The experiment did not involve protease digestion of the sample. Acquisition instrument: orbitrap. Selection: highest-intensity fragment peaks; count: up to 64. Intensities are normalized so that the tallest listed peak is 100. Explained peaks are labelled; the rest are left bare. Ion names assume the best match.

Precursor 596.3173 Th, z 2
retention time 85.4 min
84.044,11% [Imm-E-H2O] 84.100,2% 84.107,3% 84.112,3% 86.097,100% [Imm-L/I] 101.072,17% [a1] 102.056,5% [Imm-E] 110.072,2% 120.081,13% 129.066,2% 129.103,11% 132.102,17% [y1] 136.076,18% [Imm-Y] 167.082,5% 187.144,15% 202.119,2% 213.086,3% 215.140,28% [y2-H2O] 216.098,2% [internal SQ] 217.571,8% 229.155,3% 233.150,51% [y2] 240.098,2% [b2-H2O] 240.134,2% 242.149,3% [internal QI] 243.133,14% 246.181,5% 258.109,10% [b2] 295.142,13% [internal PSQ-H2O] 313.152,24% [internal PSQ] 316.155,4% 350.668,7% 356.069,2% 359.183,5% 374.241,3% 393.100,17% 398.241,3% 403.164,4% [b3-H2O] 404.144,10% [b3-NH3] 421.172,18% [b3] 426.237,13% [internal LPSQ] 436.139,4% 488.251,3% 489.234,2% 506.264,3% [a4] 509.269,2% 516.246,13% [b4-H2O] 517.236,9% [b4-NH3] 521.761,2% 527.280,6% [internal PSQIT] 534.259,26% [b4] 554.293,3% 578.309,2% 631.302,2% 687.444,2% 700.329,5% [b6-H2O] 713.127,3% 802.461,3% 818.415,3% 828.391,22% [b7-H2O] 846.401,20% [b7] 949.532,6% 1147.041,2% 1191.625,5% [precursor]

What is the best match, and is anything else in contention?
1. QEYLPSQITI (prob. 99%)

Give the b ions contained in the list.
b2, b3, b4 and b7.

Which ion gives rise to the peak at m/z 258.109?
You are looking at b2 at m/z 258.109, which corresponds to the first 2 residues (QE), charge 1+.

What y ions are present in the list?
y1 and y2.

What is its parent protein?
NFX1-type zinc finger-containing protein 1 (ZNFX1, Q9P2E3), residues 1147 to 1156.